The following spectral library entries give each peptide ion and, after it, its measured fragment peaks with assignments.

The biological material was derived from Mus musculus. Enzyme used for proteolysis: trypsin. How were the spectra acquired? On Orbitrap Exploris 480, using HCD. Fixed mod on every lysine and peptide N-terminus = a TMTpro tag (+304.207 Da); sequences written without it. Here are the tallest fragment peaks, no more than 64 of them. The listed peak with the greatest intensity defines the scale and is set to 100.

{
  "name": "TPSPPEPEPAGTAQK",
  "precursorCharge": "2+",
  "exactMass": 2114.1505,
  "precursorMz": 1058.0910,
  "data": {"227.104": [8, "int PE"], "230.172": 18, "233.182": 7, "262.141": 4, "305.216": [22, "whole tag"], "324.158": [19, "int PPE"], "362.238": 18, "362.276": 6, "378.268": [17, "a1"], "406.265": [100, "b1"], "409.152": 4, "451.323": [34, "y1"], "488.795": [7, "y7(2+)"], "508.244": [8, "int PSPPE"], "522.260": 4, "548.377": 6, "549.380": 7, "550.254": [21, "int PPEPE"], "550.383": 11, "562.356": [23, "a3"], "572.340": [15, "b3-18"], "579.383": [21, "y2"], "590.351": [66, "b3"], "625.405": 7, "650.420": [25, "y3"], "663.877": 5, "669.391": [4, "b4-18"], "718.346": 6, "734.338": 4, "747.418": 4, "751.468": [13, "y4"], "763.418": [83, "y12(2+)"], "808.490": [31, "y5"], "855.963": 4, "879.531": [5, "y6"], "885.507": [5, "a6"], "913.501": [21, "b6"], "958.569": [6, "y7-18"], "976.582": [89, "y7"], "1015.596": 7, "1049.583": [6, "prec-17(2+)"], "1075.513": 6, "1139.600": [9, "b8"], "1184.670": [6, "y9-18"], "1202.678": [67, "y9"], "1313.709": [6, "y10-18"], "1331.722": [9, "y10"], "1347.678": 4, "1364.687": 7, "1365.697": 12, "1368.701": 4, "1369.719": 5, "1370.710": 8, "1410.767": [6, "y11-18"], "1428.779": [17, "y11"], "1507.822": [6, "y12-18"], "1525.830": [72, "y12"], "1554.804": 5, "1692.898": [4, "y14-17"], "1709.911": [21, "y14"], "1954.029": 7, "1955.042": 12, "1959.047": 7, "1960.050": 16}
}
How sure: 99%

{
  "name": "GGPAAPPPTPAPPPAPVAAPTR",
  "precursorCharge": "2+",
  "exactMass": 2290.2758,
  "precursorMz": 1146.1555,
  "data": {"167.119": [2, "int PP-28"], "175.120": [6, "y1"], "195.114": [3, "int PP"], "230.172": 5, "276.169": [3, "y2"], "296.163": [3, "int PPT"], "305.217": [4, "whole tag"], "362.238": [6, "b1"], "393.216": [3, "int PPPT"], "419.260": [16, "b2"], "434.261": 3, "444.259": [2, "y4"], "451.323": 5, "464.254": [5, "int PPTPA"], "533.312": [4, "int PPAPVA"], "537.312": [7, "y11(2+)"], "559.329": [3, "int PPPAPV"], "559.356": [21, "a4"], "561.307": [7, "int PPPTPA"], "586.345": 3, "587.352": [64, "b4"], "630.394": [25, "a5"], "657.387": 3, "658.389": [92, "b5"], "701.402": 3, "711.419": [6, "y7"], "755.443": [5, "b6"], "768.935": [7, "y16(2+)"], "769.437": 25, "795.950": 3, "817.462": [3, "y17(2+)"], "817.964": 15, "825.445": 3, "879.512": [3, "y9"], "976.565": [7, "y10"], "1056.596": [4, "y11-17"], "1057.597": [5, "y11-17 M+1"], "1073.618": [26, "y11"], "1074.553": 3, "1074.621": [32, "y11 M+1"], "1138.087": 3, "1219.691": 3, "1241.709": [21, "y13"], "1242.711": [27, "y13 M+1"], "1343.760": 3, "1439.811": [14, "y15"], "1440.814": [22, "y15 M+1"], "1493.846": 3, "1536.865": [11, "y16"], "1537.868": 36, "1589.888": 4, "1590.892": 8, "1616.901": [4, "y17-17"], "1617.893": [5, "y17-17 M+1"], "1633.917": [28, "y17"], "1634.921": 100, "1704.953": [3, "y18"], "1705.964": 8, "1874.049": 5, "1931.070": 4, "2130.168": 4, "2131.167": 7, "2132.161": 13, "2138.183": 7}
}
How sure: 99%

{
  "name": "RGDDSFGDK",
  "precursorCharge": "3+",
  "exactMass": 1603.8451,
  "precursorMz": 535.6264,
  "data": {"120.082": [49, "F immonium"], "230.172": 16, "231.163": [7, "b1(2+)"], "305.216": [13, "whole tag"], "317.188": [32, "b3(2+)"], "338.709": 21, "374.702": [100, "b4(2+)"], "418.219": [12, "b5(2+)"], "451.323": [40, "y1"], "477.755": 15, "520.263": [9, "b7(2+)"], "529.270": 7, "566.351": [13, "y2"], "577.777": [51, "b8(2+)"], "586.783": 26, "587.257": 9, "588.258": 11, "591.269": 7, "592.272": 12, "593.278": 17, "616.340": [8, "b3-17"], "623.372": [50, "y3"], "633.368": [11, "b3"], "642.318": 9, "650.832": 17, "686.849": 8, "687.348": 9, "688.352": 27, "713.857": 10, "716.365": 13, "721.873": 11, "722.367": 35, "722.867": 39, "724.371": 47, "724.873": 67, "731.369": [28, "b4-17"], "748.396": [37, "b4"], "770.441": [11, "y4"], "818.401": [23, "b5-17"], "835.428": [9, "b5"], "857.475": [29, "y5"], "954.501": 14, "993.409": 9, "994.407": 12, "997.422": 12, "998.423": 15, "999.428": 16, "1017.439": 8, "1154.548": [28, "b8"], "1172.560": 10, "1220.578": 8, "1265.576": 8, "1275.595": 8, "1277.603": 9, "1280.597": 8, "1282.587": 22, "1284.586": 18, "1290.608": 21, "1292.619": 28, "1294.625": 37, "1296.624": 24, "1320.608": 8, "1322.616": 7, "1323.623": 7}
}
How sure: 99%

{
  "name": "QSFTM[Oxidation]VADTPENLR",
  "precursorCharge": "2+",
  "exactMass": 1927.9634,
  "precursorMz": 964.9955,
  "data": {"169.135": 9, "175.120": [21, "y1"], "216.099": 5, "226.608": 6, "227.104": 6, "228.136": 11, "230.172": 17, "233.182": 9, "277.222": 4, "305.216": [9, "whole tag"], "348.258": 5, "376.255": 5, "402.249": [10, "y3"], "405.281": [11, "a1"], "412.222": 7, "433.276": [26, "b1"], "451.324": 9, "473.287": 7, "511.291": 7, "520.309": [10, "b2"], "611.318": [5, "y5-17"], "617.810": 4, "625.333": 11, "628.346": [19, "y5"], "639.382": [6, "a3"], "667.379": [7, "b3"], "685.367": 19, "713.371": 4, "729.393": [100, "y6"], "734.368": 9, "740.431": [6, "a4"], "768.426": [12, "b4"], "784.472": 7, "847.455": 7, "851.466": [11, "b5-64"], "896.521": 6, "910.985": 7, "915.459": [12, "b5"], "924.484": 7, "932.996": [67, "prec-64(2+)"], "935.453": 12, "956.490": [5, "prec-17(2+)"], "959.822": 5, "960.539": 4, "1014.527": [6, "b6"], "1071.549": 20, "1136.598": [10, "b8-64"], "1155.575": 6, "1198.613": [8, "y11-64"], "1345.685": [8, "y12-64"], "1349.504": 5, "1360.670": 5, "1366.673": 6, "1368.176": 12, "1432.708": [18, "y13-64"], "1636.822": 6, "1690.842": 9, "1702.856": 7, "1703.854": 13, "1704.845": 21, "1707.862": 24, "1708.863": 34, "1710.868": 45, "1773.865": 8}
}
How sure: 99%

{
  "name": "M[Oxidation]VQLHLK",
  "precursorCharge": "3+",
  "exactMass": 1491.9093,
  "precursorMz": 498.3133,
  "data": {"120.081": 15, "136.076": 11, "158.093": 10, "175.120": 47, "180.633": 6, "195.088": 11, "223.156": 15, "226.629": 6, "230.171": 9, "233.181": 9, "245.126": 11, "251.151": 17, "255.146": 10, "262.153": 6, "278.184": 10, "297.683": 6, "305.215": [31, "whole tag"], "306.695": 12, "308.173": 6, "351.237": [18, "y3(2+)"], "358.947": 27, "388.254": 13, "388.290": 7, "390.306": 5, "418.300": 30, "419.771": 8, "433.312": [11, "y1-18"], "433.768": 13, "434.785": 8, "451.322": [100, "y1"], "452.252": [29, "b1"], "460.290": 28, "461.308": 7, "476.979": [9, "prec-64(3+)"], "477.314": 16, "487.323": [25, "b2-64"], "504.350": 10, "511.602": 6, "551.322": [28, "b2"], "564.407": [86, "y2"], "587.386": 10, "599.381": 6, "611.654": 7, "612.657": 13, "615.381": [51, "b3-64"], "634.403": 10, "634.899": 21, "651.386": [6, "a3"], "669.931": 7, "679.381": [32, "b3"], "689.341": 7, "700.471": 8, "701.468": [33, "y3"], "728.466": [30, "b4-64"], "792.464": [8, "b4"], "793.468": 18, "802.425": 6, "815.553": 5, "835.908": 9, "838.916": 8, "851.909": 5, "859.445": 20, "1109.650": 10, "1185.730": 7}
}
How sure: 99%